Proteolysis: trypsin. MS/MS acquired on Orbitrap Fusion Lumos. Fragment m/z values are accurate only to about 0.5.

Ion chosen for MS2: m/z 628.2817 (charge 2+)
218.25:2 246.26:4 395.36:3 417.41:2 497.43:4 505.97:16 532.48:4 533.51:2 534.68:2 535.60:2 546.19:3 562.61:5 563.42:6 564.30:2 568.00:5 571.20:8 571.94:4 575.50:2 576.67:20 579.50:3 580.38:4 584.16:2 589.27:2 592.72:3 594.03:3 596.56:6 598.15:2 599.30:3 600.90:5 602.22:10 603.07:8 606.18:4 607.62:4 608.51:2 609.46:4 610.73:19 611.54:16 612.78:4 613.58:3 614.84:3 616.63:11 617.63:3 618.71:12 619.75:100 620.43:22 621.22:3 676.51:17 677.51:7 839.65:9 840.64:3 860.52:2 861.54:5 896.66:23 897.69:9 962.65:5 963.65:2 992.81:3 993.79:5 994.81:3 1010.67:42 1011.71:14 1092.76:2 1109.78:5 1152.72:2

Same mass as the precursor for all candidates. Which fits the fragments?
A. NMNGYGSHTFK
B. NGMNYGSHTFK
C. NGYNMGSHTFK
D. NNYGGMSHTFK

A, peptide NMNGYGSHTFK. How many b and y ions match? 15 for A, 11 for B, 9 for C and 8 for D.

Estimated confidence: 99%
Identified fragments: a2 (218.25), b2 (246.26), y3 (395.36), b4 (417.41), y9^2+ (505.97), y4 (532.48), b5-NH3 (563.42), b5-NH3 M+1 (564.30), b5 (580.38), a6 (609.46), precursor-H2O^2+ (619.75), b6-NH3 (620.43), y6 (676.51), y6 M+1 (677.51), y7 (839.65), y7 M+1 (840.64), b8 (861.54), y8 (896.66), y8 M+1 (897.69), b9 (962.65), b9 M+1 (963.65), y9 (1010.67), y9 M+1 (1011.71), b10 (1109.78)